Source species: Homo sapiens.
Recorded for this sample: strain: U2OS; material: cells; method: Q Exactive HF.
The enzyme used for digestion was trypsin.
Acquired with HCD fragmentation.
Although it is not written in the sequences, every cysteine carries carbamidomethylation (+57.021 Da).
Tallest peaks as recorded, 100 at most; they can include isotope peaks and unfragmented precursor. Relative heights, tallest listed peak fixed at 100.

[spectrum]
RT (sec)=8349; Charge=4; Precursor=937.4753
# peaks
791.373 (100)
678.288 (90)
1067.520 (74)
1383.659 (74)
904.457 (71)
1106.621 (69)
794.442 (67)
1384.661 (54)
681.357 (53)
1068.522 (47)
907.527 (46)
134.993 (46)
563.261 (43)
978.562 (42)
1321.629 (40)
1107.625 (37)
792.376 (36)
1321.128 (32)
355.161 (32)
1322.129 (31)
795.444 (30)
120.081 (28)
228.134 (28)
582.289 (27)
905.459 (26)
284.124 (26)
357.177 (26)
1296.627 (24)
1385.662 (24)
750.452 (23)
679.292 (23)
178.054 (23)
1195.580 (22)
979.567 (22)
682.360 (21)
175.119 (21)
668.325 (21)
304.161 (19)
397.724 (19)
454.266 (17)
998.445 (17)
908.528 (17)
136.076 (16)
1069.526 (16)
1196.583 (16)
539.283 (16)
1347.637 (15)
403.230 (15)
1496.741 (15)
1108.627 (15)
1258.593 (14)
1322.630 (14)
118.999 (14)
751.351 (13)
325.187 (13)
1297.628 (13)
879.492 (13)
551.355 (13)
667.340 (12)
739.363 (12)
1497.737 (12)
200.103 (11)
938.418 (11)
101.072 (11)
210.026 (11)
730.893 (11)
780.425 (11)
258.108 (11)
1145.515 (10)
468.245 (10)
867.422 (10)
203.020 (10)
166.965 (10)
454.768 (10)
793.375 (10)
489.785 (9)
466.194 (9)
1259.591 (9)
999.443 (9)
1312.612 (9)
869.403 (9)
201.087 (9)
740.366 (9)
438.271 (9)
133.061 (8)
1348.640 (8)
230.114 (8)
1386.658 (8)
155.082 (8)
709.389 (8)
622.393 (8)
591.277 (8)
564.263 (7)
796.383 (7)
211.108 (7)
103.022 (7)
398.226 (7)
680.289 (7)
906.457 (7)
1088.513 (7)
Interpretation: VQEPGAVLLAQPGEALAEASGDFISTQYILDCVER
Assignment confidence: 0.99
Lower-ranked matches: none found
Calculated mass: 3745.8509 Da | Share of listed intensity explained: 78% | Protein match: Telomeric repeat-binding factor 2-interacting protein 1 (TERF2IP, Q9NYB0) | Protein positions: 56-90 | Protein's organism: Homo sapiens
Annotated peaks:
imm. Q: 101.072
imm. F: 120.081
imm. Y: 136.076
internal-PG: 155.082
y1: 175.119
internal-AQ: 200.103
internal-EA: 201.087
b2-NH3: 211.108
b2: 228.134
internal-TQ: 230.114
internal-QE: 258.108
internal-EPG: 284.124
y2: 304.161
internal-PGAV: 325.187
internal-QEP: 355.161
b3: 357.177
y3: 403.230
internal-PGAVL: 438.271
internal-PGEAL: 468.245
internal-PGEALA: 539.283
internal-PGAVLL: 551.355
y4: 563.261
y4 isotope: 564.263
b6: 582.289
y5: 678.288
y5 isotope: 679.292
y5 2nd isotope: 680.289
b7: 681.357
b7 isotope: 682.360
y6: 791.373
y6 isotope: 792.376
y6 2nd isotope: 793.375
b8: 794.442
b8 isotope: 795.444
y7: 904.457
y7 isotope: 905.459
y7 2nd isotope: 906.457
b9: 907.527
b9 isotope: 908.528
b10: 978.562
b10 isotope: 979.567
y8: 1067.520
y8 isotope: 1068.522
y8 2nd isotope: 1069.526
b11: 1106.621
b11 isotope: 1107.625
b11 2nd isotope: 1108.627
y9: 1195.580
y9 isotope: 1196.583
y10: 1296.627
y10 isotope: 1297.628
y24-NH3 2+: 1312.612
y24 2+: 1321.128
y24 2+ isotope: 1321.629
y24 2+ 2nd isotope: 1322.129
y24 2+ 3rd isotope: 1322.630
y11: 1383.659
y11 isotope: 1384.661
y11 2nd isotope: 1385.662
y11 3rd isotope: 1386.658
y12: 1496.741
y12 isotope: 1497.737